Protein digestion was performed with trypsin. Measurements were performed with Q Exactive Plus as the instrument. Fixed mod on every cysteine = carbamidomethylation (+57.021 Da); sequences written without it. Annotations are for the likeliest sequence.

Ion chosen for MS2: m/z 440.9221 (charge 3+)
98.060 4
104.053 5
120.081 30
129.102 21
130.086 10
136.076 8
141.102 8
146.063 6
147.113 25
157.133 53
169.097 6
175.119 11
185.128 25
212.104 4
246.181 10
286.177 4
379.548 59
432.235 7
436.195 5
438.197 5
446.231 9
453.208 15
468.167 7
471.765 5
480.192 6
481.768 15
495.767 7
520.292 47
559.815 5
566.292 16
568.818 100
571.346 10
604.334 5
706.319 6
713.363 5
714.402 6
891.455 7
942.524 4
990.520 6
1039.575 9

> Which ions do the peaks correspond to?
y(1) +K 147.11, y(2) +V 246.18, y(5) +PEV 571.35, y(5)^2 286.18, y(8) +NEK 942.52, y(8)^2 471.77, y(9) +P 1039.58, y(9)^2 520.29, y(10)^2 +P 568.82, y(10)^3 379.55, y(11)^2 +A 604.33, b(2) +LA 185.13, y(1)-H2O 129.10, y(1)-NH3 130.09, y(10)-H2O^2 559.82, a(2) 157.13, AP-CO internal 141.10, AP internal 169.10, PN internal 212.10, PPNE internal 438.20, PPNEK internal 566.29

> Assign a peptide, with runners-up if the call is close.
{"LAPPNEKPEVVK": "99%"}